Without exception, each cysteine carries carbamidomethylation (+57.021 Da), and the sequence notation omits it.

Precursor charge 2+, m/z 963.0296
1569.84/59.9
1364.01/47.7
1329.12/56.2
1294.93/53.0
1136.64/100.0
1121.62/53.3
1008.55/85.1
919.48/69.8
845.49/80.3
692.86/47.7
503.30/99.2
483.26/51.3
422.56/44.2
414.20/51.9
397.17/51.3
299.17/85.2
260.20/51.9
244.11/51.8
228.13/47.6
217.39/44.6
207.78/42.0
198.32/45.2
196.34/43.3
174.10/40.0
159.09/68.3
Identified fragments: [(260.20, "y2 +LK"), (503.30, "y4 +GW"), (845.49, "y7 +TLQ"), (1008.55, "y8 +Y"), (1121.62, "y9 +I"), (1569.84, "y13"), (299.17, "QGL internal"), (414.20, "QGLD internal"), (159.09, "imm(W)")]
Suggested sequence: KVQGLDYIYTLQGWLK (fairly confident)
Chemical formula: C92H141N21O24
Monoisotopic mass: 1924.0458 Da
Cleavages seen: 6 of 15
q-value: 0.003
Protein match: YD repeat protein (Fjoh_0606, A5FMC0)
Location: 2486-2501
Taxon: Flavobacterium johnsoniae
Order taken from the database: K1-Q3, G4-Y7, T10-Q12, G13-W14, L15-K16

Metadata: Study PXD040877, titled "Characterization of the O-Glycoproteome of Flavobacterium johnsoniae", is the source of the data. Species sampled: Flavobacterium johnsoniae UW101. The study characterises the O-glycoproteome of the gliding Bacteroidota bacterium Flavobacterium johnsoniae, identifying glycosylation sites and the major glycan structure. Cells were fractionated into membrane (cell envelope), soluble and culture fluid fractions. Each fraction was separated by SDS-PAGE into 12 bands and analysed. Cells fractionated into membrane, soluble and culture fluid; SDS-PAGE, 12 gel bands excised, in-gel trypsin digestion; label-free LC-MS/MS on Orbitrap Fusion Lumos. The sample: strain: UW101; extract: SDS-PAGE gel bands, trypsin digest. Peptides were produced with trypsin as the protease. The spectra were recorded on Orbitrap Fusion Lumos.